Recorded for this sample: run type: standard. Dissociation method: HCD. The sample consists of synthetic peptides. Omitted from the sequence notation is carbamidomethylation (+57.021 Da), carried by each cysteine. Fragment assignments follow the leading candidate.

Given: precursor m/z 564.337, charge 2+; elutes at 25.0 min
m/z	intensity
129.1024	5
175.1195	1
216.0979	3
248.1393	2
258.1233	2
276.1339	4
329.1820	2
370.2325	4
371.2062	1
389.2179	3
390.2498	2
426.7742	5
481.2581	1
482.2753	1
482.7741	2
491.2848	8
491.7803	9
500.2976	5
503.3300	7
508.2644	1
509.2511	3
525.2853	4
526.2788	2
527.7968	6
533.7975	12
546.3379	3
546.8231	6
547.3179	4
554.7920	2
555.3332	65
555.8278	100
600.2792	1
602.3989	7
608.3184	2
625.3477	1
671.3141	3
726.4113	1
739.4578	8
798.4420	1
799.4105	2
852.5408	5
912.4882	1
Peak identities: y3 390.2498; y4 503.3300; y5 602.3989; y6 739.4578; y6²⁺ 370.2325; y7 852.5408; y7²⁺ 426.7742; b2 276.1339; b3 389.2179; b4 526.2788; b5 625.3477; b8²⁺ 491.2848; y1-H2O 129.1024; b2-H2O 258.1233; b3-H2O 371.2062; b4-H2O 508.2644; b4-NH3 509.2511; b5-NH3 608.3184; b8-H2O²⁺ 482.2753; b8-NH3²⁺ 482.7741; a2 248.1393; prec-H2O²⁺ 555.3332; prec-NH3²⁺ 555.8278
Top hit: QFLHVLSRK (very strong)
Calculated monoisotopic mass: 1126.6611 Da
Order not shown by the fragments: Q1-F2, S7-R8
Looks chimeric with: SQLKAFYDR/2 at m/z 564.30, with y1 175.1195; b2 216.0979; b3 329.1820; y4 600.2792; y5 671.3141; y6 799.4105; y7 912.4882